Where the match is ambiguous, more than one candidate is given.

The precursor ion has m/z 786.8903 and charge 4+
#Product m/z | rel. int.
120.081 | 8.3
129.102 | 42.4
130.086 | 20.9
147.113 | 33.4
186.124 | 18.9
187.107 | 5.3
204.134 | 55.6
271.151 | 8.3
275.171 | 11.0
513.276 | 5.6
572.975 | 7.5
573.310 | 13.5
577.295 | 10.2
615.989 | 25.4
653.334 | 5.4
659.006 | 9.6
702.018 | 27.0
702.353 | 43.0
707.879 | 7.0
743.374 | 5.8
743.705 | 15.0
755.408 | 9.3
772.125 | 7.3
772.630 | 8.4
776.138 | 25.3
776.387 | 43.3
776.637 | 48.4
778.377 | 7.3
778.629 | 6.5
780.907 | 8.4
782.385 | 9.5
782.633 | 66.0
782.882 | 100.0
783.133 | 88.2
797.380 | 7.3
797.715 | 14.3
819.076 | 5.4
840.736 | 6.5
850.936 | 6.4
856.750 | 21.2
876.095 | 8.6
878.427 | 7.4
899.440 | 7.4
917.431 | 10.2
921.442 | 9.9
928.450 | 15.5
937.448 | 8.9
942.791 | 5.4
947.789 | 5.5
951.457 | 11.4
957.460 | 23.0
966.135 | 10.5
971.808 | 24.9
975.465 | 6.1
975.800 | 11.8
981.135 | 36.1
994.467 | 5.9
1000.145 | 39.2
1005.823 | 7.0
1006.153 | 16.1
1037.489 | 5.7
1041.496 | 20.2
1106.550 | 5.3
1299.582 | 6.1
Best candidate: [Carbamyl]-ARIELENGDEEERFAAVVRPQDGASSAGK
Confidence: 80%
Runners-up: something unlisted (prob. 20%)
Ions assigned: imm(F) = 120.081, y1-H2O = 129.102, y1-NH3 = 130.086, y1 = 147.113, y2-H2O = 186.124, y2-NH3 = 187.107, y2 = 204.134, b2 = 271.151, y3 = 275.171, b4 = 513.276, y17^3 = 572.975, y17^3 iso1 = 573.310, y7 = 577.295, y18^3 = 615.989, y19^3 = 659.006, y20^3 = 702.018, y20^3 iso1 = 702.353, b19^3 = 743.374, b19^3 iso1 = 743.705, b6 = 755.408, y16^2 = 780.907, precursor-H2O^4 = 782.385, precursor-NH3^4 = 782.633, precursor-NH3^4 iso1 = 782.882, precursor-NH3^4 iso2 = 783.133, y23^3 = 797.380, y23^3 iso1 = 797.715, b22^3 = 856.750, b24^3 = 899.440, y10 = 917.431, b25^3 = 928.450, b26^3 = 957.460, b27^3 = 981.135, b28^3 = 1000.145, b9 = 1041.496, b11 = 1299.582

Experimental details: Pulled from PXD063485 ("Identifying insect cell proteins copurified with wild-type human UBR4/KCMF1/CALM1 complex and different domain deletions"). Sample from Trichoplusia ni. Protease for the digest: trypsin. Fragmentation by HCD; spectra measured on Orbitrap Exploris 480.